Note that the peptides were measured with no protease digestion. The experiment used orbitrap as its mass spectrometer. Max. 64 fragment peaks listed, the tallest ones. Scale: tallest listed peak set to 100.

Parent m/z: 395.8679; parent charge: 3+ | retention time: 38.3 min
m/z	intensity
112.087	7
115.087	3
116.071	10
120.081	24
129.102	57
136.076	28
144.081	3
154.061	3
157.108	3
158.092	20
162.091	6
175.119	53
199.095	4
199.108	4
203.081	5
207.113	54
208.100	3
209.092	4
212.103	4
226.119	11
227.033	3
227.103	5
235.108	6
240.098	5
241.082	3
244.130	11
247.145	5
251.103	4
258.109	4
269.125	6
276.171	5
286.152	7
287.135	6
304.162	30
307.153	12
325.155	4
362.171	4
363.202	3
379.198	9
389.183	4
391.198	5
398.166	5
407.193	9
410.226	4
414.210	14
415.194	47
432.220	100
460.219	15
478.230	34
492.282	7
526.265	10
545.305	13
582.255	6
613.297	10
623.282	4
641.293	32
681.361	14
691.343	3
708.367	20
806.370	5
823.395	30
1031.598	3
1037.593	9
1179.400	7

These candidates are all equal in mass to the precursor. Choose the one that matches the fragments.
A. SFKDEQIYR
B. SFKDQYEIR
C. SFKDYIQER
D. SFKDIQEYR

C = SFKDYIQER. Matched b and y ion counts: 6 for A, 6 for B, 10 for C and 6 for D.

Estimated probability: 0.99
Annotated peaks: 112.087 is immonium R-NH3 | 120.081 is immonium F | 136.076 is immonium Y | 157.108 is y1-H2O | 158.092 is y1-NH3 | 175.119 is y1 | 207.113 is a2 | 208.100 is y3-NH3++ | 235.108 is b2 | 240.098 is QE-H2O internal | 244.130 is KD internal | 258.109 is QE internal | 276.171 is FK internal | 286.152 is y2-H2O | 287.135 is y2-NH3 | 304.162 is y2 | 363.202 is b3 | 391.198 is FKD internal | 407.193 is KDY internal | 414.210 is y3-H2O | 415.194 is y3-NH3 | 432.220 is y3 | 460.219 is b4-H2O | 478.230 is b4 | 545.305 is y4 | 613.297 is a5 | 623.282 is b5-H2O | 641.293 is b5 | 691.343 is y5-NH3 | 708.367 is y5 | 806.370 is y6-NH3 | 823.395 is y6